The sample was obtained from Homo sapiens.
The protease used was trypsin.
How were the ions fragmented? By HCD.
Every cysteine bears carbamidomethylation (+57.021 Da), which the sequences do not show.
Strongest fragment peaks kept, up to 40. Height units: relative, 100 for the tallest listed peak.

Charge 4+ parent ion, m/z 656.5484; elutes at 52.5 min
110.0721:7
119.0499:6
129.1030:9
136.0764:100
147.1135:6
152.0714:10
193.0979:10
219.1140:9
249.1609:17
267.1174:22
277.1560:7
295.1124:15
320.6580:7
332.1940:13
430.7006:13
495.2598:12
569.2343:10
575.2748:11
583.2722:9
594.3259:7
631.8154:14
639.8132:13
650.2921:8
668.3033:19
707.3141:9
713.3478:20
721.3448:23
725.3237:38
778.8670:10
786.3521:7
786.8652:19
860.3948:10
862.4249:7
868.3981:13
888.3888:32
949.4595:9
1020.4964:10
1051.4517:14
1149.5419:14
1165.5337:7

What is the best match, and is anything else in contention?
1. GDHTTGVGYYM[+15.9949]YIEASHMVYGQK (very strong, 99%)

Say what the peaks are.
- 136.0764: imm Y
- 725.3237: b8
- 888.3888: b9
- 713.3478: y12^2
- 786.8652: y13^2
- 668.3033: b7
- 249.1609: int. YI-CO
- 631.8154: y11^2
- 1149.5419: y10
- 1051.4517: b10
- 332.1940: y3
- 868.3981: y14^2
- 495.2598: y4
- 575.2748: y10^2
- 1020.4964: y9
- 860.3948: a9
- 569.2343: b6
- 949.4595: y8
- 129.1030: y1-H2O
- 707.3141: b8-H2O
- 650.2921: b7-H2O
- 862.4249: y7
- 594.3259: y5
- 277.1560: int. YI
- 110.0721: imm H
- 147.1135: y1